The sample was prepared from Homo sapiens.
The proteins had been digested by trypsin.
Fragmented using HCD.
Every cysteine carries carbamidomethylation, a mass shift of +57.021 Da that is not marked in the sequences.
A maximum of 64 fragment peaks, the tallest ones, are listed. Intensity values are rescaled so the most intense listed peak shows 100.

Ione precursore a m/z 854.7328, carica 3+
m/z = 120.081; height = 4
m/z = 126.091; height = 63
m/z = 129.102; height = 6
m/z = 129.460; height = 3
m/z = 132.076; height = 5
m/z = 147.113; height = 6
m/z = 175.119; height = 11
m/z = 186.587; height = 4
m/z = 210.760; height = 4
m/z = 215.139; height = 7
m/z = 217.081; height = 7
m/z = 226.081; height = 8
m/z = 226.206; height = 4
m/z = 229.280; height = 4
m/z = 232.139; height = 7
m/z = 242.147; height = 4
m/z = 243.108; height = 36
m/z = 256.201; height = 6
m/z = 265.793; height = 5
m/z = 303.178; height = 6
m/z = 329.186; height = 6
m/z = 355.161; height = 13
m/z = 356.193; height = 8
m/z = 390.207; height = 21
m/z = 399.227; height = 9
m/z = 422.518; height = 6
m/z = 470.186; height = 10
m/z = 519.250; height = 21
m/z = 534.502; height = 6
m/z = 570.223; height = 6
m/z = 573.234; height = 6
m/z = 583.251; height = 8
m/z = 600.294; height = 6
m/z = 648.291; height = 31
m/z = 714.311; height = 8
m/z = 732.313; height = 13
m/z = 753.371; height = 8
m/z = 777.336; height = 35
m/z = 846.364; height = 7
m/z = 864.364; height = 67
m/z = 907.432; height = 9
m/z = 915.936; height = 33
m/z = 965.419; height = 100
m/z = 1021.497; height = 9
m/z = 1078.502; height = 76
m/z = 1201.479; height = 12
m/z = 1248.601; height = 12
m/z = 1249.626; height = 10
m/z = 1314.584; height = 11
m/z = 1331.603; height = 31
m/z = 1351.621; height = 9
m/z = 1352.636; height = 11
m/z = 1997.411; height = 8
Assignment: ISSENSNPEQDLK[Acetyl]LTSEEESQR, very high, 99%
Molecular formula: C103H168N30O46
Calculated monoisotopic mass: 2561.1729 Da
Error: +1.4 ppm
Explained intensity: 70%
Measured neutral mass: 2561.177 Da
Stretches of unproven order: I1-N7, P8-D11
Explained peaks:
m/z = 120.081; height = 4; ion = unknown
m/z = 126.091; height = 63; ion = imm(K(ac)-NH3)
m/z = 129.102; height = 6; ion = unknown
m/z = 129.460; height = 3; ion = unknown
m/z = 132.076; height = 5; ion = unknown
m/z = 147.113; height = 6; ion = unknown
m/z = 175.119; height = 11; ion = y1
m/z = 186.587; height = 4; ion = unknown
m/z = 210.760; height = 4; ion = unknown
m/z = 215.139; height = 7; ion = int(LT)
m/z = 217.081; height = 7; ion = int(SE)
m/z = 226.081; height = 8; ion = unknown
m/z = 226.206; height = 4; ion = unknown
m/z = 229.280; height = 4; ion = unknown
m/z = 232.139; height = 7; ion = unknown
m/z = 242.147; height = 4; ion = unknown
m/z = 243.108; height = 36; ion = unknown
m/z = 256.201; height = 6; ion = unknown
m/z = 265.793; height = 5; ion = unknown
m/z = 303.178; height = 6; ion = y2
m/z = 329.186; height = 6; ion = unknown
m/z = 355.161; height = 13; ion = int(PEQ)
m/z = 356.193; height = 8; ion = unknown
m/z = 390.207; height = 21; ion = y3
m/z = 399.227; height = 9; ion = unknown
m/z = 422.518; height = 6; ion = unknown
m/z = 470.186; height = 10; ion = int(PEQD)
m/z = 519.250; height = 21; ion = y4
m/z = 534.502; height = 6; ion = unknown
m/z = 570.223; height = 6; ion = unknown
m/z = 573.234; height = 6; ion = unknown
m/z = 583.251; height = 8; ion = unknown
m/z = 600.294; height = 6; ion = unknown
m/z = 648.291; height = 31; ion = y5
m/z = 714.311; height = 8; ion = b7-H2O
m/z = 732.313; height = 13; ion = b7
m/z = 753.371; height = 8; ion = int(PEQDLK[Acetyl])
m/z = 777.336; height = 35; ion = y6
m/z = 846.364; height = 7; ion = y7-H2O
m/z = 864.364; height = 67; ion = y7
m/z = 907.432; height = 9; ion = y15-NH3(2+)
m/z = 915.936; height = 33; ion = y15(2+)
m/z = 965.419; height = 100; ion = y8
m/z = 1021.497; height = 9; ion = unknown
m/z = 1078.502; height = 76; ion = y9
m/z = 1201.479; height = 12; ion = b11
m/z = 1248.601; height = 12; ion = y10
m/z = 1249.626; height = 10; ion = unknown
m/z = 1314.584; height = 11; ion = b12
m/z = 1331.603; height = 31; ion = unknown
m/z = 1351.621; height = 9; ion = unknown
m/z = 1352.636; height = 11; ion = unknown
m/z = 1997.411; height = 8; ion = unknown